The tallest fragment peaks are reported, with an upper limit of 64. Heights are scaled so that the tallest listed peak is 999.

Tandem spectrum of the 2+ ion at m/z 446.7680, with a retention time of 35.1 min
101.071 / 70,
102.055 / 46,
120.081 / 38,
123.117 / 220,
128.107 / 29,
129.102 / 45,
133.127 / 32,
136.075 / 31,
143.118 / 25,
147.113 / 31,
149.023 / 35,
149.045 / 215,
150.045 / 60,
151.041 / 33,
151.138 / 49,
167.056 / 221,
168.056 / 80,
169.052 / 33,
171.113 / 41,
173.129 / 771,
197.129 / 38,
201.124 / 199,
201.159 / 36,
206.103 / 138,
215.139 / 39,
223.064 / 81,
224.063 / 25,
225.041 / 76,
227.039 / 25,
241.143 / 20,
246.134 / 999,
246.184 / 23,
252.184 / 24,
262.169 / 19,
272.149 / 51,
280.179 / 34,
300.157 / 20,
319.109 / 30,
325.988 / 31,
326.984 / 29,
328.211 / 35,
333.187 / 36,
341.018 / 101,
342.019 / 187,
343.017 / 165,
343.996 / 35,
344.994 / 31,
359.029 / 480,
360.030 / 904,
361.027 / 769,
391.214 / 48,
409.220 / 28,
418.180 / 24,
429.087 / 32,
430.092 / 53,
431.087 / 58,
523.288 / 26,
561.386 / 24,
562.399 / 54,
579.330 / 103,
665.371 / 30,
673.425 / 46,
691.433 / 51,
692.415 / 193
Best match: TVIGIEEK(+4.03)
Assignment confidence: 0.75
Could also be: -
Observed mass: 891.521 Da
Explained peaks: 102.055 [imm. E] | 133.127 [y1-H2O] | 151.138 [y1] | 173.129 [a2] | 201.124 [b2] | 262.169 [y2-H2O] | 280.179 [y2] | 391.214 [y3-H2O] | 409.220 [y3] | 579.330 [y5] | 692.415 [y6]

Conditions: The material is from Homo sapiens. SILAC HAP1 lysates (RIPA, 500 mM NaCl, sonication) pooled 1:1:1, acetone precipitated, trypsin digested; diGly antibody or TiO2 enrichment, SCX fractionation, StageTips; nanoLC C18 55 cm, DDA top15 HCD on Orbitrap. The sample: strain: HAP1; material: cells; dose: 5 µM; time: 4 hours; extract: diGly (ubiquitin remnant) peptide enrichment. The enzyme used for digestion was trypsin. Peptides were fragmented with HCD and the spectra were recorded on Q Exactive Plus.